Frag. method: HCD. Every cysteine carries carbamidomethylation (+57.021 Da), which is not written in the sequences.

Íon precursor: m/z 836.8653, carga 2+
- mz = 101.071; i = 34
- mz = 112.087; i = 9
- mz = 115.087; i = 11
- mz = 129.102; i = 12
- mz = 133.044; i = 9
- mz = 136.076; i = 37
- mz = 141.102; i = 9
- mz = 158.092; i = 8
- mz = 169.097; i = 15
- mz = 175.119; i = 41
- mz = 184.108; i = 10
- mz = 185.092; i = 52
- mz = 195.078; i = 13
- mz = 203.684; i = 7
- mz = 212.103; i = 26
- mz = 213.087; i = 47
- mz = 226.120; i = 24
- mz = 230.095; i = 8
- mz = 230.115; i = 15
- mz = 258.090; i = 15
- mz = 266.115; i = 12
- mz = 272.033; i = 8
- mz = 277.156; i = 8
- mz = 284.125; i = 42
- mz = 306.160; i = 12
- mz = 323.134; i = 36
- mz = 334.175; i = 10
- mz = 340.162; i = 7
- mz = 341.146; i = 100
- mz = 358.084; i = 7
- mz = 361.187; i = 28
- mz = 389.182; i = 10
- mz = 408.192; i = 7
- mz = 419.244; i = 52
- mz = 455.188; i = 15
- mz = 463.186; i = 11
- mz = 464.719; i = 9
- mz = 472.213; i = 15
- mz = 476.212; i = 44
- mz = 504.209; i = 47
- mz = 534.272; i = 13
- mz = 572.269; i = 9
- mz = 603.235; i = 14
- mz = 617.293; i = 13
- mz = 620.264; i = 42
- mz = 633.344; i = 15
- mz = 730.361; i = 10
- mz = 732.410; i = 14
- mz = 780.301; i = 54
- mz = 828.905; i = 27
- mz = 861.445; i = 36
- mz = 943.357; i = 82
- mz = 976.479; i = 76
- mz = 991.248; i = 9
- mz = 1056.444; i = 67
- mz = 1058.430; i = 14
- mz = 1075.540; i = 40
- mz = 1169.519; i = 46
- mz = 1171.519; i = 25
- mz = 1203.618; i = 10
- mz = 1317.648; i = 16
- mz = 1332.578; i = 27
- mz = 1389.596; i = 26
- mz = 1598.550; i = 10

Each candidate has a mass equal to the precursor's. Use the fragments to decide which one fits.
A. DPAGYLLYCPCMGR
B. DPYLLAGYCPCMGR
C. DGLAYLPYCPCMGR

Option A: DPAGYLLYCPCMGR.

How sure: 0.99
Assigned peaks: 112.087 imm. R-NH3, 133.044 imm. C(cam), 136.076 imm. Y, 141.102 internal-PA-CO, 158.092 y1-NH3, 169.097 internal-PA, 175.119 y1, 185.092 a2, 195.078 b2-H2O, 213.087 b2, 226.120 internal-PAG, 230.095 internal-CP-CO, 258.090 internal-CP, 266.115 b3-H2O, 277.156 internal-YL, 284.125 b3, 323.134 b4-H2O, 334.175 internal-GYL, 341.146 b4, 389.182 internal-PAGY, 476.212 a5, 504.209 b5, 603.235 y5-NH3, 617.293 b6, 620.264 y5, 780.301 y6, 943.357 y7, 1056.444 y8, 1169.519 y9, 1332.578 y10